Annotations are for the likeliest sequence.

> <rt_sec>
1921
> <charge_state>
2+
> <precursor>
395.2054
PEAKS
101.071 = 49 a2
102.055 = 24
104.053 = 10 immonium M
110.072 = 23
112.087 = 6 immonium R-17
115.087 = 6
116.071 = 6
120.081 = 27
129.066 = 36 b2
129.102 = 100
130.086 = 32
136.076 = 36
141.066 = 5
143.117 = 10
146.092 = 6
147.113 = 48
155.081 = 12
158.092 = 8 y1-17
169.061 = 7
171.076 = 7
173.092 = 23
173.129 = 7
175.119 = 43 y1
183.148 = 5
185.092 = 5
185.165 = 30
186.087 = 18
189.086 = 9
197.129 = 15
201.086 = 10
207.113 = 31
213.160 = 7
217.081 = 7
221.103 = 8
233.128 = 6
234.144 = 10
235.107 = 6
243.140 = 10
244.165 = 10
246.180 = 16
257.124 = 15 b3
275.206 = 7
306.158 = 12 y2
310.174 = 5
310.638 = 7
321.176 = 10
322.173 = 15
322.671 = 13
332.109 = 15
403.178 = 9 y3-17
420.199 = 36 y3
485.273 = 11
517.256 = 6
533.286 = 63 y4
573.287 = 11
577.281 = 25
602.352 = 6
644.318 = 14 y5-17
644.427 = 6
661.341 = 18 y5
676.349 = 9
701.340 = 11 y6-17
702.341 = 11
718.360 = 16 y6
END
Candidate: AGQLNMR
Posterior probability: 99%
Error: -0.1 ppm; Explained intensity: 32%; Cleavages seen: 6 of 6; Protein: Proton-coupled zinc antiporter SLC30A1 (Slc30a1, Q60738); Organism: Mus musculus; Observed mass: 788.396 Da; Residues whose order the peaks leave open: none

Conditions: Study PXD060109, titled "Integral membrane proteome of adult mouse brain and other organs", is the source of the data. Sampled organism(s): Mus musculus. Sample details: genotype: wild type; material: kidney; extract: integral membrane fraction (carbonate-extracted); time: adult. The digestion used trypsin.